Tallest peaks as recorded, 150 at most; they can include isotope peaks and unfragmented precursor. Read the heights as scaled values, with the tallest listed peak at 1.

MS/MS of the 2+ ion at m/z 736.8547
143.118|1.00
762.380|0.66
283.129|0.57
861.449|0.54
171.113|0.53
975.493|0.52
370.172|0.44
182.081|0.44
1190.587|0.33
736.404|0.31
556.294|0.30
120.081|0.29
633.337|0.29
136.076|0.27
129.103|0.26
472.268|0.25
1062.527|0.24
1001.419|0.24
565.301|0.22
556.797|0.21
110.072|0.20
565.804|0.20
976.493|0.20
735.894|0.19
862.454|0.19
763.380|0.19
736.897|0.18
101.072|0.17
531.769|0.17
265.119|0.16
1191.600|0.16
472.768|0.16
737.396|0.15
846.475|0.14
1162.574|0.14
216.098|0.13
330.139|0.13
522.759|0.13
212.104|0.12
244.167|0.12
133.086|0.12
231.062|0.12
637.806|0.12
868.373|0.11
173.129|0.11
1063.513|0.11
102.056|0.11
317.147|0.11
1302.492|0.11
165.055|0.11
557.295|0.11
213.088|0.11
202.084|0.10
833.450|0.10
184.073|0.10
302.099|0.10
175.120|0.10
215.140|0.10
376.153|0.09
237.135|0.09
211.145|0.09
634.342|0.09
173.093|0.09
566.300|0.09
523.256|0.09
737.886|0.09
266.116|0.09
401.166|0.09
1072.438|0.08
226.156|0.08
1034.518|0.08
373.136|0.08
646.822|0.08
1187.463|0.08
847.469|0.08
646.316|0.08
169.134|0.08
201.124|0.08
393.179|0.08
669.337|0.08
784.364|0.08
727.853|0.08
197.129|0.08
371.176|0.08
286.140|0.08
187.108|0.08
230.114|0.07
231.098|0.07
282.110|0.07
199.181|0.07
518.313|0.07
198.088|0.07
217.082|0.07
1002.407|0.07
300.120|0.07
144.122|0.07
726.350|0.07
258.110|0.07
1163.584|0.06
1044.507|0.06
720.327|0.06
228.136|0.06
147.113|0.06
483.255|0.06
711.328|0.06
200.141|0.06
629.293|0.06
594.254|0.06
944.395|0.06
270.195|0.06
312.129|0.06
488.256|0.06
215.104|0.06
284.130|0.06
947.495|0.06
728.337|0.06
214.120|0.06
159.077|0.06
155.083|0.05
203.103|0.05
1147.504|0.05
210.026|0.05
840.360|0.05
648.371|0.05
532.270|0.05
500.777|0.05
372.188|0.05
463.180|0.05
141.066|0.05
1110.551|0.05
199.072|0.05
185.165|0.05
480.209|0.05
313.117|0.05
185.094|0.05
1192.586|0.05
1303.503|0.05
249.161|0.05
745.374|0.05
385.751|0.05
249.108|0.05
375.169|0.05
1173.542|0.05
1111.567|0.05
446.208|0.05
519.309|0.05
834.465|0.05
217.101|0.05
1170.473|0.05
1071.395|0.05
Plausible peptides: {"RLTFDEVNSQTY": "99%"}
Mods: none; Molecular formula: C64H97N17O23; Calculated mass: 1471.6943 Da; Mass error: +0.4 ppm; Backbone bonds with an ion: 9 of 11; Termini: one end was not made by the enzyme; Residues the ladder does not order: R1-L2, T3-F4
Fragment ions: 101.072 -> immonium Q, 102.056 -> immonium E, 120.081 -> immonium F, 136.076 -> immonium Y, 182.081 -> y1, 265.119 -> y2-H2O, 270.195 -> b2, 283.129 -> y2, 284.130 -> y2 13C, 312.129 -> int(NSQ-H2O), 317.147 -> int(SQT), 330.139 -> int(NSQ), 393.179 -> y3-H2O, 480.209 -> y4-H2O, 488.256 -> b8++, 518.313 -> b4, 522.759 -> b9-H2O++, 523.256 -> b9-H2O++ 13C, 531.769 -> b9++, 532.270 -> b9++ 13C, 594.254 -> y5-H2O, 633.337 -> b5, 634.342 -> b5 13C, 637.806 -> b11-NH3++, 646.316 -> b11++, 646.822 -> b11++ 13C, 711.328 -> y6, 727.853 -> precursor-H2O++, 728.337 -> precursor-NH3++, 762.380 -> b6, 763.380 -> b6 13C, 833.450 -> a7, 861.449 -> b7, 862.454 -> b7 13C, 947.495 -> a8, 975.493 -> b8, 976.493 -> b8 13C, 1044.507 -> b9-H2O, 1062.527 -> b9, 1173.542 -> b10-NH3, 1190.587 -> b10, 1191.600 -> b10 13C

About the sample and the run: The sample derives from Marchantia polymorpha. The study sets up miniTurbo-based proximity biotin labelling in the liverwort Marchantia polymorpha, using the plasma membrane SNARE proteins MpSYP12A and MpSYP13B as baits. Streptavidin pulldowns are compared with a Myc co-immunoprecipitation approach to identify candidate interactors of each SNARE. Proteolysis was carried out with trypsin. Mass spectrometer: Q Exactive. Fragmentation method: HCD.